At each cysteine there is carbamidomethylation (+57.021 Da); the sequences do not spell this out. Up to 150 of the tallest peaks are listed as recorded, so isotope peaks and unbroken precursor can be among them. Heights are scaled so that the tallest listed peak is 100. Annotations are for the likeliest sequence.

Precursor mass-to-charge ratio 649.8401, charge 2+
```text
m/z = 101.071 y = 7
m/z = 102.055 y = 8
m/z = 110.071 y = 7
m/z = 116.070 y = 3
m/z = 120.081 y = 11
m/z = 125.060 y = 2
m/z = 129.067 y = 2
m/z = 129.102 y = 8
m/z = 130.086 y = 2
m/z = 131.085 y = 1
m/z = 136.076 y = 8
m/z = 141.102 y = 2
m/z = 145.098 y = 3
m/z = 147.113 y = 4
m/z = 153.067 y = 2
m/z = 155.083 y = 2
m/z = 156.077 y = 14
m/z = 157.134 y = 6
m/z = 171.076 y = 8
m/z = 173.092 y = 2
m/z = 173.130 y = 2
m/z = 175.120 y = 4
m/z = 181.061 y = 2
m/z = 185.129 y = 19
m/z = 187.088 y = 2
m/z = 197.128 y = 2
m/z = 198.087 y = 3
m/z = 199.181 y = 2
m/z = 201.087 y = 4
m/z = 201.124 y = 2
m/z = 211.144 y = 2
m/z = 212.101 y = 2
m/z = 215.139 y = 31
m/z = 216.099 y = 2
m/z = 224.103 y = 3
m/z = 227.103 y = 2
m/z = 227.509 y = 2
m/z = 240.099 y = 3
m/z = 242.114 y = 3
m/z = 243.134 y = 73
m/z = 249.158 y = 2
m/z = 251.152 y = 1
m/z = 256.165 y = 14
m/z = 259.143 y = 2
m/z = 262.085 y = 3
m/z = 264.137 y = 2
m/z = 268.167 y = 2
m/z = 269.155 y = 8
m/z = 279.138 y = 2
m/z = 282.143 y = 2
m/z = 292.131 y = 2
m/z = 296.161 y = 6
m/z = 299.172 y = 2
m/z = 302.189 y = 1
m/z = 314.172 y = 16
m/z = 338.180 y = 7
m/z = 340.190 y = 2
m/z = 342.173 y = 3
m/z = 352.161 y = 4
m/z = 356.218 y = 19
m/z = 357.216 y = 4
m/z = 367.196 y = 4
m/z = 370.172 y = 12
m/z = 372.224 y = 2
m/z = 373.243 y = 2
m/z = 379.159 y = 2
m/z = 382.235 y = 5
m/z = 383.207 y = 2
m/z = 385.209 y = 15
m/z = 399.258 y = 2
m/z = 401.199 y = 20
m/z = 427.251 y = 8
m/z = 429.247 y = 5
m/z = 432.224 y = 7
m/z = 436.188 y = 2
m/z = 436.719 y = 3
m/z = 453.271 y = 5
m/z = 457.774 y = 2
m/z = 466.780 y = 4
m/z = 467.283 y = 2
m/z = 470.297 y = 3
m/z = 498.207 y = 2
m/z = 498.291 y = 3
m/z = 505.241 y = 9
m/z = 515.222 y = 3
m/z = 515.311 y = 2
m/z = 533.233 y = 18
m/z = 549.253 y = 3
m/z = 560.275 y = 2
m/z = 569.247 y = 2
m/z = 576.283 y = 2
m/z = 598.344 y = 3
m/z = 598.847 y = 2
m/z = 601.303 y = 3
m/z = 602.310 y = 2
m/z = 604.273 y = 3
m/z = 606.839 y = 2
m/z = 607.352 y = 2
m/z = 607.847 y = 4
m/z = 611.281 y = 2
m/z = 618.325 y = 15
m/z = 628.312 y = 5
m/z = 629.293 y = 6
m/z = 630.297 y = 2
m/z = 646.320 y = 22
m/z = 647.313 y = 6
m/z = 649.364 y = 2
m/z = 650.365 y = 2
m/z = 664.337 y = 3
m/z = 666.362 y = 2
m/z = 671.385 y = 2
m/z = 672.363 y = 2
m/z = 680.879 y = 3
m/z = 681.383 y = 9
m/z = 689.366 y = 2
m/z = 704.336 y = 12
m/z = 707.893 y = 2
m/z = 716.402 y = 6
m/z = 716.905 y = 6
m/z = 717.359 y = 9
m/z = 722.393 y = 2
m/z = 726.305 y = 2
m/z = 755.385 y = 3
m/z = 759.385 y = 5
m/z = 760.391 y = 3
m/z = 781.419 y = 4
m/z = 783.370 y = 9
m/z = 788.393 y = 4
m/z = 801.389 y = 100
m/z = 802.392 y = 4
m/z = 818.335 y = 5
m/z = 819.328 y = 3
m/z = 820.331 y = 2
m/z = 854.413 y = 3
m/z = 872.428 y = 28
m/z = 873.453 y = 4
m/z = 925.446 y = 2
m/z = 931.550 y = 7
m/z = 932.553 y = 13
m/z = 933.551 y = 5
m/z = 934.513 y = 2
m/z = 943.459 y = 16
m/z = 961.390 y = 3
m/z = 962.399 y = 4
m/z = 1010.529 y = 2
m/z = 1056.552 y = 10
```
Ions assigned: 801.389: y7 | 243.134: b2 | 215.139: a2 | 872.428: y8 | 646.320: PGSQYL internal | 401.199: y7++ | 185.129: LA internal | 356.218: b3 | 533.233: PGSQY internal | 943.459: y9 | 314.172: ELA internal | 385.209: ELAA internal | 156.077: y1 | 256.165: LAA internal | 704.336: y6 | 370.172: PGSQ internal | 1056.552: y10 | 783.370: y7-H2O | 102.055: E immonium | 427.251: b4 | 136.076: Y immonium | 110.071: H immonium | 101.071: Q immonium | 432.224: y3 | 296.161: ELA-H2O internal | 157.134: LA-CO internal | 647.313: y5 | 802.392: y7 isotope | 470.297: a5 | 224.103: PGS-H2O internal | 242.114: PGS internal | 854.413: y8-H2O | 436.719: y8++ | 498.291: b5 | 198.087: SQ-H2O internal | 399.258: a4 | 155.083: PG internal | 379.159: SQY internal | 560.275: y4 | 925.446: y9-H2O | 216.099: SQ internal | 292.131: QY internal | 264.137: QY-CO internal | 251.152: y2-H2O
Candidate: LELAAPGSQYLH
Match confidence: 0.99
Mods: none
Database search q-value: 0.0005
Cleavage: one end was not made by the enzyme

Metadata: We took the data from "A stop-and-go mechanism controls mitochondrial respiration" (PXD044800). Sample: Saccharomyces cerevisiae. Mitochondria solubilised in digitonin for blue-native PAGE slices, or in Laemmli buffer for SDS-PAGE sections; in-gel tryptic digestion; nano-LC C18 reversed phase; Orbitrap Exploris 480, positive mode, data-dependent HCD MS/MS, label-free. Sample conditions: material: mitochondria. The peptides come from proteins digested with trypsin. The mass spectrometer used for acquisition was Orbitrap Exploris 480.